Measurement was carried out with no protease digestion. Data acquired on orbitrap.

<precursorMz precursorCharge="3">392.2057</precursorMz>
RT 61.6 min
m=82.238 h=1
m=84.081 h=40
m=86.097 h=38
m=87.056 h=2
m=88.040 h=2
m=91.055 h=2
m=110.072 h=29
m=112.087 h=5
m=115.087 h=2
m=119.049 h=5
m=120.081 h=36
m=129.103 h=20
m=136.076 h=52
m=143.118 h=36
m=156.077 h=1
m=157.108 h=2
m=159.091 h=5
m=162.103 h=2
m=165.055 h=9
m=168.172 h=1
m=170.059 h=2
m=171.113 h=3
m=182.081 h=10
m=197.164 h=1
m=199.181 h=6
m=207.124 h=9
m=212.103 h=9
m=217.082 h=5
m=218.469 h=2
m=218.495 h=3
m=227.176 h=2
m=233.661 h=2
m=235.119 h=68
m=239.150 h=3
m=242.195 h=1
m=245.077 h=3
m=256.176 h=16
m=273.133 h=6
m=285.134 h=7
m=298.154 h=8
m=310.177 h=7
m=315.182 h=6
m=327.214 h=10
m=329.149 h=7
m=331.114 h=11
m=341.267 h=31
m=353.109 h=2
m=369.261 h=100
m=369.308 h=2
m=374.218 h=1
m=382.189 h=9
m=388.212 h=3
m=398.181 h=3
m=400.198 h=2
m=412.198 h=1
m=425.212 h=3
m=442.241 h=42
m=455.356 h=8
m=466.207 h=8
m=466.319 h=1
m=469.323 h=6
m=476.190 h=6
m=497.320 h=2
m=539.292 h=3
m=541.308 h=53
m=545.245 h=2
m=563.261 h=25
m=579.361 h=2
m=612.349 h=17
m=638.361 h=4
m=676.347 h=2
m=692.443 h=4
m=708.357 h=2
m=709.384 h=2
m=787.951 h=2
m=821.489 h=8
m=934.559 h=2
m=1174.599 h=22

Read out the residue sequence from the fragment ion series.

With m/z 392.2057 and charge 3+, the precursor has a neutral mass of 1173.595 Da.

Beginning at water plus a proton (19.018), read the y ions from the C-terminus:
y1 182.081: +163.063 = Y
y2 329.149: +147.068 = F
y3 466.207: +137.058 = H
y4 563.261: +97.054 = P
Last y -> MH+ (whole peptide): 611.34 = unidentified residues

b ladder, starting at 1.007 for a proton, read from the N-terminus:
b2 171.113: +170.106 = perhaps A + V, or G + L/I (order unknown)
b3 327.214: +156.101 = R
b5 497.320: +170.106 = perhaps A + V, or G + L/I (order unknown)
b6 612.349: +115.029 = D

Sequence with mass gaps: [170.106 Da]R[170.106 Da]DPHFY.

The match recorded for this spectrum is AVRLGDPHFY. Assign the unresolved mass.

AV weighs 170.106, for the gap of 170.106.
LG weighs 170.106, for the gap of 170.106.
The peptide's calculated mass is 1173.593 Da.

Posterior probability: 99%
Ions assigned:
182.081	y1+
329.149	y2+
466.207	y3+
563.261	y4+
171.113	b2+
327.214	b3+
497.320	b5+
612.349	b6+
143.118	a2+
469.323	a5+
1174.599	precursor+
369.261	int. VRL
382.189	int. PHF
442.241	int. RLGD
86.097	Imm-L/I
88.040	Imm-D
110.072	Imm-H
112.087	Imm-R-NH3
120.081	Imm-F
136.076	Imm-Y